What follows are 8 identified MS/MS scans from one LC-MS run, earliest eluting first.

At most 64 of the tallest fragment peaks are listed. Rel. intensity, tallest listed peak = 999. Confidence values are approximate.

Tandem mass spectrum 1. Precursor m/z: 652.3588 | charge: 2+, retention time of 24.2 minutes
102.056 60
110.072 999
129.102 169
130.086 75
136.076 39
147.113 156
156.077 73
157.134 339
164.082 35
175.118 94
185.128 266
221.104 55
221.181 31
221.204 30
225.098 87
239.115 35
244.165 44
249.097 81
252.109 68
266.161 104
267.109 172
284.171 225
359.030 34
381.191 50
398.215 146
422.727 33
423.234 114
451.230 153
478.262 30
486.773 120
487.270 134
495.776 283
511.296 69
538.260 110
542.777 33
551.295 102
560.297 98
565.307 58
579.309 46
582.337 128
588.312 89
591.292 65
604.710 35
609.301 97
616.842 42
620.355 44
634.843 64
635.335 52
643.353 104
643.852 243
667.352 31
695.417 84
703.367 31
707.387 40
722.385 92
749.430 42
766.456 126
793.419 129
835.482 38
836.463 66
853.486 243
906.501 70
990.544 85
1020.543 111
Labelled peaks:
102.056,immonium E
110.072,immonium H
129.102,y1-H2O
130.086,y1-NH3
147.113,y1
157.134,a2
185.128,b2
225.098,internal HS
239.115,internal EH-CO
249.097,internal EH-H2O
252.109,internal NH
266.161,y2-H2O
267.109,internal EH
284.171,y2
381.191,y3-NH3
398.215,y3
423.234,a4
451.230,b4
486.773,y9-H2O 2+
487.270,y9-NH3 2+
495.776,y9 2+
511.296,y4
538.260,b5
551.295,y10-H2O 2+
560.297,y10 2+
565.307,y5-NH3
579.309,b11 2+
582.337,y5
591.292,b6-H2O
609.301,b6
616.842,y11 2+
643.353,precursor-H2O 2+
643.852,precursor-NH3 2+
695.417,y6
722.385,b7
749.430,y7-NH3
766.456,y7
793.419,b8
835.482,y8-H2O
836.463,y8-NH3
853.486,y8
906.501,b9
990.544,y9
1020.543,b10
Interpretation: ALEHSALAINHK - very high

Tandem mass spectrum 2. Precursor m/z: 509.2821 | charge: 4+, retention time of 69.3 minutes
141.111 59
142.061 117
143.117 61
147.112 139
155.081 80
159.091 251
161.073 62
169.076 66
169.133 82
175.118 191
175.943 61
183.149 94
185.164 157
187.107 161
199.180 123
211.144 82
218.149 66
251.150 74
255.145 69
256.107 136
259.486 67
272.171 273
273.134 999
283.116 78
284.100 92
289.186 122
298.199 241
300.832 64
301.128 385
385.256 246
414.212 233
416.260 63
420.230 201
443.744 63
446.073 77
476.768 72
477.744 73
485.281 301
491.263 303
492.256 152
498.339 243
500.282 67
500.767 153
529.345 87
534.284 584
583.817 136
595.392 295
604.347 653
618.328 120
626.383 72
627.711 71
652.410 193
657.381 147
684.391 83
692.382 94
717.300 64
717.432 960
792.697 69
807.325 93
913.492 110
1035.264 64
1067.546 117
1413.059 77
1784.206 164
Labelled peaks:
175.118,y1
251.150,b2
255.145,y2-NH3
272.171,y2
298.199,y5 2+
385.256,y3
420.230,b7 2+
476.768,b8 2+
498.339,y4
534.284,b9 2+
583.817,b10 2+
595.392,y5
618.328,b11-H2O 2+
652.410,y6
692.382,b6
Interpretation: LHRIGDFIDVSEGPLIPR - very high

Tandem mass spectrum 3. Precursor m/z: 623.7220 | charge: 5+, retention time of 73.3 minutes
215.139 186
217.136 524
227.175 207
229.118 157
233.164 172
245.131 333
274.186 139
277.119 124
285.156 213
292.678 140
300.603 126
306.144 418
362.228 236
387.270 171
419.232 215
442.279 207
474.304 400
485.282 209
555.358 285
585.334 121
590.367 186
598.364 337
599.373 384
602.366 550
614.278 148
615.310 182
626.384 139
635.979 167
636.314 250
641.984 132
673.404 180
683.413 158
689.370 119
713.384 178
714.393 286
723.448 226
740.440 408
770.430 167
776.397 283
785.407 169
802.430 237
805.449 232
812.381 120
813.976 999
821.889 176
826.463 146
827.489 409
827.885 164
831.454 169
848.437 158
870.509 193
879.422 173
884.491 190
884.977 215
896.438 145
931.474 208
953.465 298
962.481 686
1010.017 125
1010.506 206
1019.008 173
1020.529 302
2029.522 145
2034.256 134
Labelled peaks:
215.139,a2
274.186,y2
292.678,y5-H2O 2+
387.270,y3
474.304,y4
585.334,y5-NH3
602.366,y5
614.278,b5
641.984,b16 3+
673.404,y6
785.407,y7-NH3
802.430,y7
896.438,b15-H2O 2+
931.474,y8
953.465,b16-H2O 2+
962.481,b16 2+
1010.017,b17-H2O 2+
1010.506,b17-NH3 2+
1019.008,b17 2+
Interpretation: ELEQNANHPHRIEIQNIFEEAQSLVR - high

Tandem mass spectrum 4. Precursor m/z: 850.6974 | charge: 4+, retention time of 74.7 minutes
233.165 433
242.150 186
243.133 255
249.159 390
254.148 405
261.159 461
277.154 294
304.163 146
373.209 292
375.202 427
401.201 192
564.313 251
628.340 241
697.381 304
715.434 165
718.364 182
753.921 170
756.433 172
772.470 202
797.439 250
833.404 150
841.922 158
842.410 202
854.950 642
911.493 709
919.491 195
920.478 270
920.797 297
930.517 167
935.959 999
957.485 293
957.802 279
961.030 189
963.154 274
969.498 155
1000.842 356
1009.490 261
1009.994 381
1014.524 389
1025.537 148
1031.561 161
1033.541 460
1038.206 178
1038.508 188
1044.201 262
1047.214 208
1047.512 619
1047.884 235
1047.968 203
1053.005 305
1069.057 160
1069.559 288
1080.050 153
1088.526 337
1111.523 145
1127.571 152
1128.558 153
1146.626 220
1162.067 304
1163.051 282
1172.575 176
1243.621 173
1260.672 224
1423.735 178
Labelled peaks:
233.165,a2
261.159,b2
373.209,internal VSVS
628.340,y5
697.381,y12 2+
753.921,y13 2+
756.433,y6
797.439,y14 2+
854.950,y15 2+
911.493,y16 2+
961.030,y17 2+
1025.537,y18 2+
1038.206,b29 3+
1047.214,y29 3+
1069.057,y19 2+
1069.559,y19 2+ isotope
Interpretation: FLVSVSKENSTASEVLDSLSQSVHVKPENLR - high

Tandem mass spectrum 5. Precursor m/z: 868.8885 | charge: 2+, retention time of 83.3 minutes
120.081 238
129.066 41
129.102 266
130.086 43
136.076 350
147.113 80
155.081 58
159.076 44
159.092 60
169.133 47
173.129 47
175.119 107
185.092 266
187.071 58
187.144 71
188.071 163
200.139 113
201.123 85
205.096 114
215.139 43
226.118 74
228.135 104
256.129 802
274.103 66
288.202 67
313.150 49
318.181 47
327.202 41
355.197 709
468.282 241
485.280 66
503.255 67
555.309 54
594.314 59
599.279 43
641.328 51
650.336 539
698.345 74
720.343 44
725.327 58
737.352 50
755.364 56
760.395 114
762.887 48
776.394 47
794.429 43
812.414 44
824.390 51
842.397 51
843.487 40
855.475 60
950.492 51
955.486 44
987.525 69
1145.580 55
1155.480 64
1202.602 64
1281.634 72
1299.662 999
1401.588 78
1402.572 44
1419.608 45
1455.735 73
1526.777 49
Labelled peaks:
120.081,immonium F
136.076,immonium Y
159.092,immonium W
205.096,y1
318.181,y2
594.314,b5
1155.480,b12
1401.588,b14-H2O
1402.572,b14-NH3
1419.608,b14
Interpretation: KGNFFMGGSDGGYTIW - high

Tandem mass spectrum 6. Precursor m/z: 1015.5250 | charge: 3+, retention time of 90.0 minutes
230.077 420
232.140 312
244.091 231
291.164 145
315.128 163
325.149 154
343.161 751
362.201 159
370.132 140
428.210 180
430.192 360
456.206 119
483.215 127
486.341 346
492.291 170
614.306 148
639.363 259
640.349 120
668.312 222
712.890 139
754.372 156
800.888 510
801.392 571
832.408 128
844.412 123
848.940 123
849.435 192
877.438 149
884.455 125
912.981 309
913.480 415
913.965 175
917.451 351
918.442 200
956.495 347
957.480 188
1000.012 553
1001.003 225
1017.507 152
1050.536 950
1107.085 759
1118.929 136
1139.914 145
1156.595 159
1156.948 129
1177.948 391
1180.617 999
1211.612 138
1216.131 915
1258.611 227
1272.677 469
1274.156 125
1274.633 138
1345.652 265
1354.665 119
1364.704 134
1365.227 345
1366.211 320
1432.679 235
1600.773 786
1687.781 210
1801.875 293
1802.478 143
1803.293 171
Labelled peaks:
370.132,b4-H2O
483.215,b5-H2O
486.341,y4
614.306,b6
668.312,b7-NH3
712.890,y12 2+
832.408,b8
848.940,y15 2+
849.435,y15 2+ isotope
884.455,y16 2+
912.981,y17 2+
913.480,y17 2+ isotope
956.495,y18 2+
1000.012,y19 2+
1050.536,y20 2+
1107.085,y21 2+
1180.617,y22 2+
1216.131,y23 2+
1272.677,y24 2+
Interpretation: GNSELLAFLTSSGAGSQPEAQRELDVVLR - high
Probable second peptide in the scan: NDLSPASSGNAVYDFFIGR, 2+, precursor 1015.48. Ions: b2 230.077, y2 232.140, b3 343.161, b4 430.192, y4 492.291, y5 639.363, y7 917.451, y11 1258.611, y12 1345.652, y13 1432.679, y15 1600.773

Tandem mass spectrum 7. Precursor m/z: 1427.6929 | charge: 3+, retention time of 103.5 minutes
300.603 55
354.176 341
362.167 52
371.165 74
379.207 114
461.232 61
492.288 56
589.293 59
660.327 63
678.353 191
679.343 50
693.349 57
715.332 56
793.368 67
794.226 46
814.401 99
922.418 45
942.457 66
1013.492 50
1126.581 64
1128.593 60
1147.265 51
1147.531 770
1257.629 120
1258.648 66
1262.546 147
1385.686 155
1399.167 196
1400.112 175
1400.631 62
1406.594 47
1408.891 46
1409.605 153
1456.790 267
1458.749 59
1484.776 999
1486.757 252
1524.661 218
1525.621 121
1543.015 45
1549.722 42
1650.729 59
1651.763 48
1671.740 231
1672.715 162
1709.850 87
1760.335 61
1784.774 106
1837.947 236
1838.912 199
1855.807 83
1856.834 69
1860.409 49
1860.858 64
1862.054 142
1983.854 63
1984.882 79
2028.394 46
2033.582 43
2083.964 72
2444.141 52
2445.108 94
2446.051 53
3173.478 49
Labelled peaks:
354.176,internal PQQ
362.167,internal PTY
371.165,b3
379.207,y3
492.288,y4
589.293,internal PTYVQ
660.327,internal PTYVQA
678.353,y6
693.349,b11 2+
715.332,internal PQQPTY
793.368,y7
922.418,y8
1128.593,b9
1147.531,y10
1257.629,b10
1262.546,y11
1385.686,b11
1399.167,y24 2+
1409.605,y12
1456.790,a12
1484.776,b12
1524.661,y13
1671.740,y14
1760.335,y30-H2O 2+
1784.774,y15
1837.947,b15
1855.807,y16
2444.141,y21
Interpretation: NQQIFLRDIEQVPQQPTYVQALFDFDPQEDGELGFR - high

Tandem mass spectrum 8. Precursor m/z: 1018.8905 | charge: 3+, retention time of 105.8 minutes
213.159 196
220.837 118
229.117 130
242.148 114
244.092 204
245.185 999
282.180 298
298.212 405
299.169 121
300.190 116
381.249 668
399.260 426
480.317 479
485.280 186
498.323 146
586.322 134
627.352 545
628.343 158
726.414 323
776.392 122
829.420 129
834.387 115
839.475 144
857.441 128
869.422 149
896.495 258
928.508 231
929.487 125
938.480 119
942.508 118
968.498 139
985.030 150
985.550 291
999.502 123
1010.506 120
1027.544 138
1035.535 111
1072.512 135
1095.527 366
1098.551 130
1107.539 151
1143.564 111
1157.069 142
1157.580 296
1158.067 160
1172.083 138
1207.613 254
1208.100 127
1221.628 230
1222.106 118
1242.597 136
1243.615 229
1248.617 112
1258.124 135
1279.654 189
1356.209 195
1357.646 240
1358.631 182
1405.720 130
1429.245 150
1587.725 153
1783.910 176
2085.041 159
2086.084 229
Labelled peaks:
245.185,y2
282.180,internal VVT-H2O
298.212,b3
299.169,internal VAQ
300.190,internal VVT
381.249,b4-H2O
399.260,b4
480.317,b5-H2O
498.323,b5
968.498,b9-NH3
1243.615,b11
1356.209,b25 2+
1405.720,b26 2+
1783.910,b16
2085.041,b19
Interpretation: VVVTVEQTEEELERAASTIKEVAQAVLL - high

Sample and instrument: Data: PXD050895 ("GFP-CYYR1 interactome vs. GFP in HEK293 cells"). Material from Homo sapiens was analysed. The study asks which proteins interact with the previously uncharacterised protein CYYR1. HEK293 cells were transfected with GFP-CYYR1 or GFP alone, and lysates were purified on GFP-Trap resin and compared by label-free quantitative proteomics, with five biological replicates per condition. Sample conditions: strain: HEK293; material: cell lysate; extract: GFP-Trap affinity pull-down. The digest was prepared with trypsin. The measurements used Q Exactive HF-X as the mass spectrometer and HCD for fragmentation.